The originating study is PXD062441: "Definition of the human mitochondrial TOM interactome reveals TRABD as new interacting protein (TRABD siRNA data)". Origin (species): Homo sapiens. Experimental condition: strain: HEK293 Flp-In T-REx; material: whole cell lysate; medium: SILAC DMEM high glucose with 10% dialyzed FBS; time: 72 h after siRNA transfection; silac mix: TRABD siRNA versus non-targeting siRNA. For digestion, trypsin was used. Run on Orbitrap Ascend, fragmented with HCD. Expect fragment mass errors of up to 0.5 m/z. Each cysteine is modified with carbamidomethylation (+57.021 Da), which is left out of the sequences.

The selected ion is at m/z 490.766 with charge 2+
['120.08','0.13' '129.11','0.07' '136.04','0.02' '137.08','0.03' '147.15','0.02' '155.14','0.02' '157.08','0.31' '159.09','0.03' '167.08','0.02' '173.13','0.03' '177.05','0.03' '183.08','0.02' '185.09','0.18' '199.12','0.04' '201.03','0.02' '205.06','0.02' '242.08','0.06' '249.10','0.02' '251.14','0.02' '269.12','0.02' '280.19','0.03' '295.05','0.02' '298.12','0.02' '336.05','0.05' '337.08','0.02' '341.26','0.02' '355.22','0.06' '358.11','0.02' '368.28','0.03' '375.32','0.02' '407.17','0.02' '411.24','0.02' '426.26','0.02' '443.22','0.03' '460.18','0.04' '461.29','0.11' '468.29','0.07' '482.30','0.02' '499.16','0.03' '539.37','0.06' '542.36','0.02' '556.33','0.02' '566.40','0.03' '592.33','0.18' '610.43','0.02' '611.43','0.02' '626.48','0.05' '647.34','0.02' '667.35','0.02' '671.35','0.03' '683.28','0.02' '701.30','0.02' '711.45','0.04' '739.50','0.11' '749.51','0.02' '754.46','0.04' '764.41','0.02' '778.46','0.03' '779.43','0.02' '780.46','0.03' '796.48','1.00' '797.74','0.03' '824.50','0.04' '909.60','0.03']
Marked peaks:
120.08,imm. F
157.08,a2
185.09,y1 or b2
242.08,b3
280.19,y2-H2O
443.22,y3-H2O
461.29,y3
592.33,y4
739.50,y5
796.48,y6
909.60,y7
Candidate: ALGFMYIR[+10.0083] (high, 99%)
Modified residues: a heavy SILAC label on R8 | Chemical formula: C40[13C]6H71N7[15N]4O10S | Calculated monoisotopic mass: 979.5189 Da | Intensity explained: 59%